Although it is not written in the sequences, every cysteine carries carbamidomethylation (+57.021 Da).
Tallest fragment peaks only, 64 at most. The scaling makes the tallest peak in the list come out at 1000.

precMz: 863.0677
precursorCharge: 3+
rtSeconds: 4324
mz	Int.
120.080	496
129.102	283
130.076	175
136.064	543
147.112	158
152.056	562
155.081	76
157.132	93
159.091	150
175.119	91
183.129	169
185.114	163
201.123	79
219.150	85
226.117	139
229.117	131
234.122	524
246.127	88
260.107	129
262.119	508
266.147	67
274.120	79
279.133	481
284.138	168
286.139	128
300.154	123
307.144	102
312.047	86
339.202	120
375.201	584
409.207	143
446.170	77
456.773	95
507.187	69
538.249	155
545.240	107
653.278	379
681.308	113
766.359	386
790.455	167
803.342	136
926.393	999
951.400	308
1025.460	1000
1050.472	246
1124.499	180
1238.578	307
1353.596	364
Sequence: NFIMEGGAMVLADGGVVCIDEFDK
Certainty: secure, 99%
Mods: only the fixed ones
Molecular formula: C112H175N27O37S3
Mass error: +0.3 ppm
Intensity explained: 64%
Bond coverage: 13 of 23
Protein match: DNA replication licensing factor MCM5 (MCM5, P33992)
Position in protein: 426-449
Stretches of unproven order: N1-F2, M4-M9, L11-A12, G14-V16, F22-D23
Interpreted peaks:
m/z 147.11: y1+
m/z 409.21: y3+
m/z 538.25: y4+
m/z 653.28: y5+
m/z 766.36: y6+
m/z 926.39: y7+
m/z 1025.46: y8+
m/z 1238.58: y11+
m/z 1353.60: y12+
m/z 262.12: b2+
m/z 375.20: b3+
m/z 951.40: b9+
m/z 1050.47: b10+
m/z 129.10: y1-H2O+
m/z 803.34: b8-NH3+
m/z 234.12: a2+
m/z 201.12: int ID-CO
m/z 229.12: int ID
m/z 246.13: int CI-CO
m/z 260.11: int VC
m/z 274.12: int CI
m/z 300.15: int LAD
m/z 120.08: imm(F)

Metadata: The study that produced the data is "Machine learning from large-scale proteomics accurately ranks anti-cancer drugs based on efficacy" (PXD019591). Source organism: Homo sapiens. Recorded for this sample: material: cancer cell line. The protein sample was treated with trypsin for digestion. Instrument = Q Exactive Plus.